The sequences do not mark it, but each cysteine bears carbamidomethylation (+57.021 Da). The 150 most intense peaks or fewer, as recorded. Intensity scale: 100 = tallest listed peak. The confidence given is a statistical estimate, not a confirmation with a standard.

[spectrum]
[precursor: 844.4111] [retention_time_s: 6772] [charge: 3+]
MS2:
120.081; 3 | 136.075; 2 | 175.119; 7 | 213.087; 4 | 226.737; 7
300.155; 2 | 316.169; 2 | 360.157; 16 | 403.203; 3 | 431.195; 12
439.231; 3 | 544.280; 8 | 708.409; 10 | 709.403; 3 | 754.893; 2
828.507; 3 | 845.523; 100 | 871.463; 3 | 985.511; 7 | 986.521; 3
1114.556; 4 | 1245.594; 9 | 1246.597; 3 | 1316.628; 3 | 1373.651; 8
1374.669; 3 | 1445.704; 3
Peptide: LDMIAIPDFAAGAMENYGLVTYR
Match confidence: 99%
PTMs: none; Molecular formula: C114H175N27O34S2; Calculated mass: 2530.2236 Da; Precursor mass error: -4.8 ppm; Matched intensity: 46%; Protein: Aminopeptidase (LOC101250430, A0A3Q7HMJ3); Location: 262-284
Fragment annotation:
ion	m/z
imm F	120.08
imm Y	136.08
y1	175.12
internal-PD	213.09
internal-MIA	316.17
b3	360.16
internal-DMIA	431.20
y3	439.23
b5	544.28
y6	708.41
y7	871.46
y8	985.51
y8 M+1	986.52
y9	1114.56
y10	1245.59
y10 M+1	1246.60
y11	1316.63
y12	1373.65

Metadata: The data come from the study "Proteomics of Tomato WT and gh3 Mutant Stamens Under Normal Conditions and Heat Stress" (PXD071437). The biological source of the sample is Solanum lycopersicum. Recorded for this sample: strain: Micro-Tom; material: stamens from 10 mm floral buds. The protease used was trypsin. Data acquired on Q Exactive.